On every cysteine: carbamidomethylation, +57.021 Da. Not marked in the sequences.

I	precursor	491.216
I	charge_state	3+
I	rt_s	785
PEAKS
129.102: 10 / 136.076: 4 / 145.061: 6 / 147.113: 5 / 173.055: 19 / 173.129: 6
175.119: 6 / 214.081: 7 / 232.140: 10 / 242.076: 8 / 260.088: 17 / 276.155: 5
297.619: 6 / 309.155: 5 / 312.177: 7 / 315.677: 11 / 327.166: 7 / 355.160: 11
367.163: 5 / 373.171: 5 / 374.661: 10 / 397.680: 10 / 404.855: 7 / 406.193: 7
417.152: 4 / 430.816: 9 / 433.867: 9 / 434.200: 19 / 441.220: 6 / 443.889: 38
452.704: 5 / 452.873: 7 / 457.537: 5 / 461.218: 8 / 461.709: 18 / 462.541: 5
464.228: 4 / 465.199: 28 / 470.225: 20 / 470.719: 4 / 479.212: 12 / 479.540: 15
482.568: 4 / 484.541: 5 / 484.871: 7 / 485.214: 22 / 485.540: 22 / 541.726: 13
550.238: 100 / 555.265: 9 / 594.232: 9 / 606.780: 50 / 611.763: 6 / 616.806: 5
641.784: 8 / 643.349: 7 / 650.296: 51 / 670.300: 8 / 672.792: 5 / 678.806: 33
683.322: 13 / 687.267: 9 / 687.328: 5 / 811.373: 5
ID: DGSLCQQQNEHR
Estimated confidence: high, 99%
Lower-ranked matches: none
Theoretical neutral mass: 1470.6270 Da
Explained intensity: 63%
Bond coverage: 11 of 11
Neutral mass: 1470.626 Da
Stretches of unproven order: none
Fragment matches:
550.24: y8^2
650.30: y10^2
606.78: y9^2
678.81: y11^2
485.21: precursor-H2O^3
485.54: precursor-NH3^3
470.23: y7^2
173.06: b2
461.71: y7-NH3^2
260.09: b3
541.73: y8-NH3^2
683.32: y5
355.16: b4-H2O
397.68: y6-NH3^2
433.87: y10^3
555.27: y4
461.22: y7-H2O^2
242.08: b3-H2O
670.30: y11-NH3^2
641.78: y10-NH3^2
312.18: y2
404.86: y9^3
406.19: y6^2
452.87: y11^3
145.06: a2
175.12: y1
441.22: y3
811.37: y6
373.17: b4
417.15: int CQQ

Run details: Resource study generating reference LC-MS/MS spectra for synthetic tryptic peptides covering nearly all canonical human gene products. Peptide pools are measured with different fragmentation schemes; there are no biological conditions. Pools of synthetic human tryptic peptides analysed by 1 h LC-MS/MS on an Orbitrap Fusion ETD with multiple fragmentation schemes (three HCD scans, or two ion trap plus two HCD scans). Fragmented using HCD. Sample: chemically synthesised peptides.